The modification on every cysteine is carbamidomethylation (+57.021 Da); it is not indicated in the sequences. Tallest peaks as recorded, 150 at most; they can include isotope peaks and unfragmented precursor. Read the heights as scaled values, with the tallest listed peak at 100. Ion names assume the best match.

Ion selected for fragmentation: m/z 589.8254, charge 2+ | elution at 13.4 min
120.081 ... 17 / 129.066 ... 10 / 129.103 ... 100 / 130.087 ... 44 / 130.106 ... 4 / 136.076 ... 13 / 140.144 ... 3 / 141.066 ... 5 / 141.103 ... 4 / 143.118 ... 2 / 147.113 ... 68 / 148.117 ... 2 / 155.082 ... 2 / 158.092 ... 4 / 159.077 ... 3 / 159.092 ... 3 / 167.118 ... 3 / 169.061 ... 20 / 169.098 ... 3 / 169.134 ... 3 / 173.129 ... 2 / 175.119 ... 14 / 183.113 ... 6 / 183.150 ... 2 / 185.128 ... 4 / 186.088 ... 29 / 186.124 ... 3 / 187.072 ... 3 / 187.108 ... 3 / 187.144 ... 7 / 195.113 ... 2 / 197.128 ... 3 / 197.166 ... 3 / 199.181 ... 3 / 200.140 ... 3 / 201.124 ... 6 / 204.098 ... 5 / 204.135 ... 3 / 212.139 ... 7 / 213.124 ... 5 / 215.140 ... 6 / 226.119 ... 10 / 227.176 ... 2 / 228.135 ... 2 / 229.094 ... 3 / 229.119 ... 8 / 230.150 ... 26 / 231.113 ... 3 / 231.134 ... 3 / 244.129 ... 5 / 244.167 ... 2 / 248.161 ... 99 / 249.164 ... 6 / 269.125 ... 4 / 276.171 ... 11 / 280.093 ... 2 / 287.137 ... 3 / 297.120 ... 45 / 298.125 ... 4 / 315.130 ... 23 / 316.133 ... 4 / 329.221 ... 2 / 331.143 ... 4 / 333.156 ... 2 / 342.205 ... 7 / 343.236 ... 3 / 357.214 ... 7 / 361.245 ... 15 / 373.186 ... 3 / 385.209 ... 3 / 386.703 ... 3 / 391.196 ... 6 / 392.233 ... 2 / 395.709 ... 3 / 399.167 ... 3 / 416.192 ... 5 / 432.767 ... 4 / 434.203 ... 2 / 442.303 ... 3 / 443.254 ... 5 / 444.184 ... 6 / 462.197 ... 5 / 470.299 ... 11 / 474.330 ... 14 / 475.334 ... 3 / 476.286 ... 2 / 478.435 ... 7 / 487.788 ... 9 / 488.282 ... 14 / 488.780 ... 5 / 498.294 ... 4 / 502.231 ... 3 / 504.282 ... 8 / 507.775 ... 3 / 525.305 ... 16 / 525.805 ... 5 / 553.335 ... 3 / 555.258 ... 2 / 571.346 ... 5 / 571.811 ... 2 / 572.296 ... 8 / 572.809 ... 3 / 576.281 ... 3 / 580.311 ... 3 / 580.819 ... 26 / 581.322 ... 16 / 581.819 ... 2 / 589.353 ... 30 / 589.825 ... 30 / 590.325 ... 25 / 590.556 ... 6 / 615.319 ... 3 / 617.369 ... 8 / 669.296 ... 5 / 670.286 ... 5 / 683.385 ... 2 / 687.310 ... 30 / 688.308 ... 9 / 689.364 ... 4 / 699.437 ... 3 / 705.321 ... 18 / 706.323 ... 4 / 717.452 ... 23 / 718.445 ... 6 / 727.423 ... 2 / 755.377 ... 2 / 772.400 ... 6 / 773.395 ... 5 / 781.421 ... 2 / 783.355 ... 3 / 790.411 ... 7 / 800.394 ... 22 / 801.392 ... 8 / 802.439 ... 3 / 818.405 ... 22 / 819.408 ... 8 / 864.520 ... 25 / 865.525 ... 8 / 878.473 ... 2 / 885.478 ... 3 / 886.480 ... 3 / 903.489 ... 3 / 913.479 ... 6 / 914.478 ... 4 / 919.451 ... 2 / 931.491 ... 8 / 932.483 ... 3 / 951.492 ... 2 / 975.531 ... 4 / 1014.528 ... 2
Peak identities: y1 +K = 147.11, y2 +T = 248.16, y3 +I = 361.25, y4 +I = 474.33, y6 +KD = 717.45, y7 +F = 864.52, y7 2+ = 432.77, y9 2+ +GQ = 525.31, b2 +EG = 187.07, b3 +Q = 315.13, b4 +F = 462.20, b6 +KD = 705.32, b7 +I = 818.41, b8 +I = 931.49, y1-H2O = 129.10, y1-NH3 = 130.09, y2-H2O = 230.15, y2-NH3 = 231.13, y3-H2O = 343.24, y5-H2O = 571.35, y6-H2O = 699.44, y8-H2O 2+ = 487.79, y8-NH3 2+ = 488.28, b2-H2O = 169.06, b3-H2O = 297.12, b4-H2O = 444.18, b6-H2O = 687.31, b7-H2O = 800.39, b8-H2O = 913.48, b9-H2O = 1014.53, a2 = 159.08, a3 = 287.14, a4 = 434.20, a7 = 790.41, a8 = 903.49, p-H2O 2+ = 580.82, p 2+ = 589.83, GQ-CO internal = 158.09, GQ internal = 186.09, IT-CO internal = 187.14, IT-H2O internal = 197.13, II-CO internal = 199.18, DI-CO internal = 201.12, IT internal = 215.14, II internal = 227.18, DI internal = 229.12, KD internal = 244.13, FK internal = 276.17, GQF internal = 333.16, DII internal = 342.21, KDI internal = 357.21, FKD internal = 391.20, DIIT internal = 443.25, KDII internal = 470.30, FKDI internal = 504.28, imm(F) = 120.08, y1-H2O M+1 = 130.11, y1 M+1 = 148.12, y2 M+1 = 249.16, b3-H2O M+1 = 298.13, b3 M+1 = 316.13, y4 M+1 = 475.33, y8-NH3 2+ M+1 = 488.78, y9 2+ M+1 = 525.81, p-H2O 2+ M+1 = 581.32, p-H2O 2+ M+2 = 581.82, p 2+ M+1 = 590.33, b6-H2O M+1 = 688.31, b6 M+1 = 706.32, b7-H2O M+1 = 801.39, b7 M+1 = 819.41, y7 M+1 = 865.53, b8-H2O M+1 = 914.48
Proposed sequence: EGQFKDIITK, 99%
Calculated monoisotopic mass: 1177.6343 Da; Precursor error: +1.7 ppm; Explained intensity: 76%; Backbone bonds with an ion: 8 of 9; Order taken from the database: K5-D6

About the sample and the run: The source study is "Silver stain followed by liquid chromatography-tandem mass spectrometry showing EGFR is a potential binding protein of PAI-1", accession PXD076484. Sample from Homo sapiens. Experimental condition: strain: Panc-1; material: pancreatic ductal adenocarcinoma cells; treatment: pull-down with bait Flag-PAI-1; extract: anti-Flag immunoprecipitate. Digested with trypsin. The mass spectrometer used was Q Exactive Plus, with HCD as the fragmentation method.